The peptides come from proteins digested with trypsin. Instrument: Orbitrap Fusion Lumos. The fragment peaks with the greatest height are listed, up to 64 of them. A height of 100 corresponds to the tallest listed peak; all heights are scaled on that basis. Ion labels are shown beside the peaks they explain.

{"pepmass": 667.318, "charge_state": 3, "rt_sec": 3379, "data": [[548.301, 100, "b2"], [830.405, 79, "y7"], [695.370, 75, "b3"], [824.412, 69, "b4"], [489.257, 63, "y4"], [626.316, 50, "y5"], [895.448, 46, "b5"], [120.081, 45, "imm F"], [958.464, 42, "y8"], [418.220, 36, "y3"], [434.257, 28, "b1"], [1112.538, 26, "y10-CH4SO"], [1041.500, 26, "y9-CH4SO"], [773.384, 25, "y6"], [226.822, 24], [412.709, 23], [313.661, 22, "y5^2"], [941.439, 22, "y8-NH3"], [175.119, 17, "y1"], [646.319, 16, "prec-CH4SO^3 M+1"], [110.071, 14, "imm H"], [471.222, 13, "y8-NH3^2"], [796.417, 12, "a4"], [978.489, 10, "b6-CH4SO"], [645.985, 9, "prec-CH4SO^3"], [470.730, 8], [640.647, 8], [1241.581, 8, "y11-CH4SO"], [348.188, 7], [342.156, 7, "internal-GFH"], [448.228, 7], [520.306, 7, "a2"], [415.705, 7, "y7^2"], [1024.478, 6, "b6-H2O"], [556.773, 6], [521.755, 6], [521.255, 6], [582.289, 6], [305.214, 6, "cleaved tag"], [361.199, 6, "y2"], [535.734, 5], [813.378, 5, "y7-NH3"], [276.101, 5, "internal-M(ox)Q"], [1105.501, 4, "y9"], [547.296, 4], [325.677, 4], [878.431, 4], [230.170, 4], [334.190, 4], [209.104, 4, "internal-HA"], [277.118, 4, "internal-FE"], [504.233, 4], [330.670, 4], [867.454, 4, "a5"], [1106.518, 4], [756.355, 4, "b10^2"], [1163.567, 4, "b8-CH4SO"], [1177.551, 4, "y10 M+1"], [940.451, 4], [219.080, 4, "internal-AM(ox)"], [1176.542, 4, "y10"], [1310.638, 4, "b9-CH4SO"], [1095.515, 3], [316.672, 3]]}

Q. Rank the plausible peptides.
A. (tmtpro)-ENFEAM(ox)QGFHAGWR, confident, 99%

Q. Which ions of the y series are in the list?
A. y1, y2, y3, y4, y5, y6, y7, y8, y9 and y10.